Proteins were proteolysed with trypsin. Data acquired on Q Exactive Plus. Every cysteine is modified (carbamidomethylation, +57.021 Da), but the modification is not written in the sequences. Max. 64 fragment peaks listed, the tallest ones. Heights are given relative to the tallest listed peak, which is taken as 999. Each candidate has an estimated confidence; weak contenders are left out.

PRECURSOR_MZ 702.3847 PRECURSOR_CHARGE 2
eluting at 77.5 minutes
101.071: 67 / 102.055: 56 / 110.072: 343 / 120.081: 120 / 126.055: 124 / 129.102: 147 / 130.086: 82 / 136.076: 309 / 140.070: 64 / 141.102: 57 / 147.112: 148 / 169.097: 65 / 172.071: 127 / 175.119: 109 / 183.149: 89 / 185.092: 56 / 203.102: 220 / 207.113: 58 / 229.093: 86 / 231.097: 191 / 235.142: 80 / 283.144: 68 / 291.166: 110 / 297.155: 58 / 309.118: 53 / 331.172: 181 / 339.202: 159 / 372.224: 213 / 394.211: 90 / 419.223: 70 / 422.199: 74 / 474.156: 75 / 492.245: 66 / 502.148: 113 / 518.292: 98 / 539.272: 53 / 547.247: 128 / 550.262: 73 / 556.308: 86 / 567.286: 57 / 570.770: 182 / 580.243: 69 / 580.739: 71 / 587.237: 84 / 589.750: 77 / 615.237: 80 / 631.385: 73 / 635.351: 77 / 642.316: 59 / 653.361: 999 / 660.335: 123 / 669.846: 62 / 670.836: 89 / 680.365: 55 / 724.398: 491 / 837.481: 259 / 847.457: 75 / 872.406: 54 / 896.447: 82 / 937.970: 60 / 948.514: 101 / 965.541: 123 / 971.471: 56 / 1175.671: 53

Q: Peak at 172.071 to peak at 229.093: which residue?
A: For a gap of 57.022, the match is glycine (G), with residue mass 57.021.

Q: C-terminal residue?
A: That is lysine (K).

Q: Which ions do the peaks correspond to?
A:
147.112	y1
372.224	y3
556.308	y5
653.361	y6
724.398	y7
837.481	y8
965.541	y9
1175.671	y11
172.071	b2
229.093	b3
567.286	b6
680.365	b7
129.102	y1-H2O
130.086	y1-NH3
635.351	y6-H2O
948.514	y9-NH3
309.118	b4-NH3
422.199	b5-NH3
550.262	b6-NH3
141.102	internal AP-CO
169.097	internal AP
185.092	internal PS
339.202	internal PLQ
101.071	imm Q

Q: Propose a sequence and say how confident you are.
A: NGGPLQIAPPSPQK
ID confidence: very strong